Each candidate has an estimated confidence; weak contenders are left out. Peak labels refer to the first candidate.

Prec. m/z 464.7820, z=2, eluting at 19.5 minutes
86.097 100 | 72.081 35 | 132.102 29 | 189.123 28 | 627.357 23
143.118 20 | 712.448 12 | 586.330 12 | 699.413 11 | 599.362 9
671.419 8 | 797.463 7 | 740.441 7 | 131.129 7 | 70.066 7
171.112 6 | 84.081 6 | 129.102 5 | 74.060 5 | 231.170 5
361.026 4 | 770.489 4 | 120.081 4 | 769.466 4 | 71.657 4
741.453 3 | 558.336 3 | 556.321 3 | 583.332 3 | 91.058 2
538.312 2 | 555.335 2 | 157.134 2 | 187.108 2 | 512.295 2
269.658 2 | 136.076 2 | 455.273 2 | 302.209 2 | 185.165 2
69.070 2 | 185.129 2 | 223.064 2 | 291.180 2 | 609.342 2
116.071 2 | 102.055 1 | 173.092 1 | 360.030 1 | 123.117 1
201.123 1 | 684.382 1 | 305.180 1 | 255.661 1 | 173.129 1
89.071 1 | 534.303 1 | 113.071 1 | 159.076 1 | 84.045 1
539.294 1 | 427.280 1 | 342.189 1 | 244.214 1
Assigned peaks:
- 132.102: y1
- 189.123: y2
- 302.209: y3
- 342.189: b3
- 455.273: b4
- 556.321: b5
- 627.357: b6
- 740.441: b7
- 797.463: b8
- 171.112: y2-H2O
- 538.312: b5-H2O
- 539.294: b5-NH3
- 269.658: b5-H2O 2+
- 609.342: b6-H2O
- 305.180: b6-H2O 2+
- 427.280: a4
- 599.362: a6
- 712.448: a7
- 769.466: a8
- 157.134: internal AL-CO
- 173.092: internal TA
- 185.129: internal AL
- 74.060: imm. T
- 86.097: imm. L/I
Sequence: ARNLTALGL, high, 99%
Chemical formula: C40H73N13O12
Precursor error: -0.8 ppm
Explained intensity: 59%
Backbone bonds with an ion: 6 of 8
Protein: Bifunctional purine biosynthesis protein ATIC (ATIC, P31939)
Residues: 21-29
Observed mass: 927.549 Da
Residues the ladder does not order: A1-N3

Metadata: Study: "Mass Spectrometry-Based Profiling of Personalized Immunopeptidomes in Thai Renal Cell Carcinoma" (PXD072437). Sample species: Homo sapiens. Recorded for this sample: material: kidney tumour tissue; clinical group: renal cell carcinoma; extract: HLA class I immunopeptides (W6/32 immunoprecipitation); fraction: 4. The peptides were analyzed without enzymatic digestion. The spectra were recorded on Q Exactive HF.